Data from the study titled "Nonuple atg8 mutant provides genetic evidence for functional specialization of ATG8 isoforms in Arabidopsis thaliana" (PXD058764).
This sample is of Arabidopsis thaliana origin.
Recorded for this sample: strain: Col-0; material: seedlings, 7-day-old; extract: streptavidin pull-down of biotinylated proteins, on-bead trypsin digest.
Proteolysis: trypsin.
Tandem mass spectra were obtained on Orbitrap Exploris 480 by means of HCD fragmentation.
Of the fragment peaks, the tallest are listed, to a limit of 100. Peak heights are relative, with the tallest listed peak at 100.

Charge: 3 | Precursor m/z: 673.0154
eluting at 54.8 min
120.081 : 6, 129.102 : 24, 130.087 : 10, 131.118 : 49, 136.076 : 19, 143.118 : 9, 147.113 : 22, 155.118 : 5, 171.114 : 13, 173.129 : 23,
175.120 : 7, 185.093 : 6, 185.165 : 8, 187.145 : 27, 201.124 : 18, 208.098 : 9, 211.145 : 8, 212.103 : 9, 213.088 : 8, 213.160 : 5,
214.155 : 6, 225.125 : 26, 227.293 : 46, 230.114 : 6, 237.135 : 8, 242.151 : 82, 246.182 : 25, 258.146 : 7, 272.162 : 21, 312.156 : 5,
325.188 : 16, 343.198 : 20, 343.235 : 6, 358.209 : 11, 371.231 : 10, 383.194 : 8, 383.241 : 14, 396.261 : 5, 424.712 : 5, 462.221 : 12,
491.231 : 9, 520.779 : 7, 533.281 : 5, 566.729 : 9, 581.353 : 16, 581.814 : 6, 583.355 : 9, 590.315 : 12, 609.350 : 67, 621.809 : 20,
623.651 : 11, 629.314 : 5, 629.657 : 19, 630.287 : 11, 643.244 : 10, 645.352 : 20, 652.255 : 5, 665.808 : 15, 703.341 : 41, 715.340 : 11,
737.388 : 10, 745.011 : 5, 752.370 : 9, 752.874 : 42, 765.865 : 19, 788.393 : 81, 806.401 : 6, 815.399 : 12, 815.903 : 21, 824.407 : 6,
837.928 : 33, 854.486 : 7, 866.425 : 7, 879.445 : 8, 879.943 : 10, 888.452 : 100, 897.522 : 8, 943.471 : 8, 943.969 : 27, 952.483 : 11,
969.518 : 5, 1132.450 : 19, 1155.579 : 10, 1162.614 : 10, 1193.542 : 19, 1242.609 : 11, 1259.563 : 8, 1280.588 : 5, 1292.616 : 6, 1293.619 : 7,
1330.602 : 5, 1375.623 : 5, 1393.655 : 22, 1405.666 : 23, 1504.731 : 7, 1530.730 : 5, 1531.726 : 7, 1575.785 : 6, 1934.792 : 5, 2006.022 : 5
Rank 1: IQTVAVYSDADRDSLHVK (secure)
Molecular formula: C87H141N25O30
Calculated monoisotopic mass: 2016.0276 Da
Precursor error: -1.6 ppm
Precursor neutral mass: 2016.024 Da
Termini: one end was not made by the enzyme
Order not fixed by the main ion series: R12-D13, S14-L15
Peak identities: 129.102 is y1-H2O, 130.087 is y1-NH3, 136.076 is imm. Y, 143.118 is int. VA-CO, 147.113 is y1, 171.114 is int. VA, 173.129 is int. TV-CO, 201.124 is int. TV, 212.103 is int. QT-H2O, 214.155 is a2, 225.125 is b2-NH3, 230.114 is int. QT, 237.135 is int. HV, 242.151 is b2, 246.182 is y2, 272.162 is int. TVA, 325.188 is b3-H2O, 343.198 is b3, 371.231 is int. TVAV, 383.241 is y3, 520.779 is y9^2, 583.355 is y5, 621.809 is y11^2, 703.341 is y12^2, 752.874 is y13^2, 788.393 is y14^2, 837.928 is y15^2, 854.486 is y7, 879.445 is y16-H2O^2, 879.943 is y16-NH3^2, 888.452 is y16^2, 943.471 is y17-H2O^2, 943.969 is y17-NH3^2, 952.483 is y17^2, 969.518 is y8, 1155.579 is y10, 1242.609 is y11, 1405.666 is y12, 1504.731 is y13, 1575.785 is y14